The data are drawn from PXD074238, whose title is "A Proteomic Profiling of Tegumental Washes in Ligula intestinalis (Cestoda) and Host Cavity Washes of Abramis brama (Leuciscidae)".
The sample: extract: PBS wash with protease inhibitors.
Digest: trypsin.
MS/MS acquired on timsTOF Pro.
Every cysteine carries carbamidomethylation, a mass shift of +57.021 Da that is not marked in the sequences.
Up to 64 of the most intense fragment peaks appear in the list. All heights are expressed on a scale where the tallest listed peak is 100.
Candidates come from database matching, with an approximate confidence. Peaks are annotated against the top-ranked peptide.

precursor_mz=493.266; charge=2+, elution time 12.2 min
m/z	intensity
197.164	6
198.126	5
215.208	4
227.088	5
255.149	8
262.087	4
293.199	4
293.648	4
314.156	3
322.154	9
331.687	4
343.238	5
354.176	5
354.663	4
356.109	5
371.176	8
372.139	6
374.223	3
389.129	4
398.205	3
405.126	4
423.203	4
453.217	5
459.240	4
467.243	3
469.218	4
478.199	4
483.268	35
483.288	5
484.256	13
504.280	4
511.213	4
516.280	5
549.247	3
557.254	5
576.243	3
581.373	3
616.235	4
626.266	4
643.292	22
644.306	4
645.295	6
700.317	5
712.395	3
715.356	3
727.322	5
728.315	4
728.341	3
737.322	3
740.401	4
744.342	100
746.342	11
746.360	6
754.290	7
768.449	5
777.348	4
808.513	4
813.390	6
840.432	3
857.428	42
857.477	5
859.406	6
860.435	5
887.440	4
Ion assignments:
483.27,y4
643.29,y5
322.15,y5²⁺
744.34,y6
857.43,y7
343.24,b3
255.15,y2-NH3
626.27,y5-NH3
727.32,y6-NH3
484.26,prec-H2O²⁺
262.09,TC internal
Proposed peptide: KITCPNPR
Certainty: confident
Theoretical neutral mass: 984.5175 Da
Bonds covered: 4 of 7
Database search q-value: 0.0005